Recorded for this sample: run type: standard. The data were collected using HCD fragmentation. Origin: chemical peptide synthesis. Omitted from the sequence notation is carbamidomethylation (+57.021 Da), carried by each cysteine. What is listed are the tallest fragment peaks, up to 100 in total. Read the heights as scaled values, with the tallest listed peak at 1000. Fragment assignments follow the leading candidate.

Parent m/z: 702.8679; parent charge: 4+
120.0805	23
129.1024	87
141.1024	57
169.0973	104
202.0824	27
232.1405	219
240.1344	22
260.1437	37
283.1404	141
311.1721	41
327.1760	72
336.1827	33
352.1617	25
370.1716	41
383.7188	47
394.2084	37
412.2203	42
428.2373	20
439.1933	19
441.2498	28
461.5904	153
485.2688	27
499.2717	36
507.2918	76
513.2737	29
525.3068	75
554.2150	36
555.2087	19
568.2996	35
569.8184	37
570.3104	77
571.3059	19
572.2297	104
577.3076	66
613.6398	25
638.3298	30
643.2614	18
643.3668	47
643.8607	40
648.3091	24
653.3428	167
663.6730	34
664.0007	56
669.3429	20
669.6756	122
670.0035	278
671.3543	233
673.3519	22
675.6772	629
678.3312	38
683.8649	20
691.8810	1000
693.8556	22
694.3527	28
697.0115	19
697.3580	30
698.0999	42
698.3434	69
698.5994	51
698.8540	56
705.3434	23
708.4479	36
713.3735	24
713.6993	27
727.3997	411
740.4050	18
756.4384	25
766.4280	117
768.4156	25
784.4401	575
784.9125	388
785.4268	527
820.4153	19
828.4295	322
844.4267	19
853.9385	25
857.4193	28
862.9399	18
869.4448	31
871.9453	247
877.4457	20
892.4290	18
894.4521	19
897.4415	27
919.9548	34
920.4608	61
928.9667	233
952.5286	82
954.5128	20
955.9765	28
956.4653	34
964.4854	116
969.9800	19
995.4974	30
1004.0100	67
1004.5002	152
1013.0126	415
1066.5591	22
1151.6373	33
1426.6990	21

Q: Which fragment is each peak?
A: y13++ (691.8810); y20+++ (675.6772); b8 (784.4401); y20++ (1013.0126); y14++ (727.3997); y15++ (784.9125); y16++ (828.4295); y17++ (871.9453); b7 (671.3543); y18++ (928.9667); y2 (232.1405); b7-H2O (653.3428); y13+++ (461.5904); y20-NH3++ (1004.5002); internal-PAN (283.1404); b8-H2O (766.4280); y19++ (964.4854); internal-PANSSD (572.2297); internal-PA (169.0973); b10 (952.5286); b6 (570.3104); internal-PAAATI (525.3068); b7-H2O++ (327.1760); y7-NH3 (698.3434); y20-H2O++ (1004.0100); b12++ (577.3076); y18-NH3++ (920.4608); internal-PA-CO (141.1024); b8-H2O++ (383.7188); internal-PAAAT (412.2203); internal-PANS (370.1716); internal-PAAA (311.1721); b14++ (678.3312); b2 (260.1437); y11++ (569.8184); b5 (499.2717); b12-H2O++ (568.2996); y18-H2O++ (919.9548); b7++ (336.1827); y9 (869.4448); y7-H2O (697.3580); y10++ (513.2737); y19-NH3++ (955.9765); b9++ (441.2498); internal-NS (202.0824); y14+++ (485.2688); y21+++ (713.3735); imm F (120.0805); b15-NH3++ (705.3434); internal-PAA (240.1344); b15 (1426.6990); b4 (428.2373); y17-H2O++ (862.9399)

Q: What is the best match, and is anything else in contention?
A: KMPAAATIPANSSDAPFIRPGPGTLDGR (0.99)

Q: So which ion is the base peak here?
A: m/z 691.8810 = y13++; the last 13 residues (PFIRPGPGTLDGR), charge 2+.